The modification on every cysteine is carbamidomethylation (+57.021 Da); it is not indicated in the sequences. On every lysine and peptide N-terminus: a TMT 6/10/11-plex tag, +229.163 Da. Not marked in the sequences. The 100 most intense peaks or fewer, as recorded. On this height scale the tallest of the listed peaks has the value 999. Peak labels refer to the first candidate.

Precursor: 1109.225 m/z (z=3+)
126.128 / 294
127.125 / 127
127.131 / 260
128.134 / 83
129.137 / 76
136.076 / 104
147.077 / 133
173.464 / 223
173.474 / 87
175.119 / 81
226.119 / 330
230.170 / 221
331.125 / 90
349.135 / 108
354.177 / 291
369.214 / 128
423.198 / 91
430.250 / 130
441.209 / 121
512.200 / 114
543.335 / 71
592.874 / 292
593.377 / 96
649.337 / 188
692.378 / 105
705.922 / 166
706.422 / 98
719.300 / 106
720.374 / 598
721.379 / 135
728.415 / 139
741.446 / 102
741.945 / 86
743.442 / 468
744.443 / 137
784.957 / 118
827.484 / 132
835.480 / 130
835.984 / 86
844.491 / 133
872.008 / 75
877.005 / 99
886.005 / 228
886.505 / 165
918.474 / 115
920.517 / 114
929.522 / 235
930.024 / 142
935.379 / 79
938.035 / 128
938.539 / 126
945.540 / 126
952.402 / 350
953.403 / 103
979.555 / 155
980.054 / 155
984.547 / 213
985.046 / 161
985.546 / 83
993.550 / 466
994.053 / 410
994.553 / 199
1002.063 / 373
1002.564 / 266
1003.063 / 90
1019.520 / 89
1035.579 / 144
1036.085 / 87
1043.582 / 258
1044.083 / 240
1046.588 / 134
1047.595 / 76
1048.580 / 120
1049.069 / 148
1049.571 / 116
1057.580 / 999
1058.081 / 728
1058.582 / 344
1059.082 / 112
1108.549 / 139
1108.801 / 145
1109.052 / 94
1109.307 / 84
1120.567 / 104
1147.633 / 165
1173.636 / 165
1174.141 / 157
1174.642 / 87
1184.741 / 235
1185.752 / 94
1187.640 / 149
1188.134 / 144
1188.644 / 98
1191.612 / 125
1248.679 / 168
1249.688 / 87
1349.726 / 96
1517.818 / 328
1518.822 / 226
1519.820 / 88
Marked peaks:
126.128: tag reporter
127.125: tag reporter
127.131: tag reporter
128.134: tag reporter
129.137: tag reporter
136.076: imm Y
147.077: y1
226.119: int(QP)
230.170: cleaved tag
331.125: y3-H2O
349.135: y3
354.177: int(QQP)
430.250: b2
441.209: int(SQQP)
512.200: y4
543.335: b3
592.874: b7++
593.377: b7++ 13C
705.922: b9++
706.422: b9++ 13C
719.300: int(PQQSYN[+0.9840])
728.415: b5
741.446: b10++
741.945: b10++ 13C
784.957: b11++
827.484: b6
835.480: b12++
835.984: b12++ 13C
877.005: b13-H2O++
886.005: b13++
886.505: b13++ 13C
920.517: b14-H2O++
929.522: b14++
930.024: b14++ 13C
935.379: y8-NH3
952.402: y8
953.403: y8 13C
984.547: b15-H2O++
985.046: b15-H2O++ 13C
985.546: b15-H2O++ 13C2
993.550: b15++
994.053: b15++ 13C
994.553: b15++ 13C2
1048.580: b16-H2O++
1057.580: b16++
1058.081: b16++ 13C
1058.582: b16++ 13C2
1059.082: b16++ 13C3
1184.741: b7
1185.752: b7 13C
1187.640: b18++
1188.134: b18++ 13C
1188.644: b18++ 13C2
Assignment: AELGQVKPEASTTSQQPYPQQSYN[+0.9840]SQ, probable, 90%
Theoretical neutral mass: 3324.6516 Da; Intensity explained: 57%; Source protein: MARVEL domain-containing protein (CTHT_0037710, G0S864); Taxon: Chaetomium thermophilum; Order not shown by the fragments: A1-E2, G4-Q5, P8-E9, P17-Y18, P19-S22, N24-S25

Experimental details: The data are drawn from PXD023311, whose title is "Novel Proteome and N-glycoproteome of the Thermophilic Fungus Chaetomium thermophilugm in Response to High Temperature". Biological source: Thermochaetoides thermophila. Experimental condition: strain: CGMCC 3.17990; material: mycelium; medium: CCM medium; time: 3 days growth; temperature: 30, 50 and 55 °C mixed in one TMT set; fraction: 4. Digestion was done with trypsin. Instrument: Q Exactive Plus; fragmentation: HCD.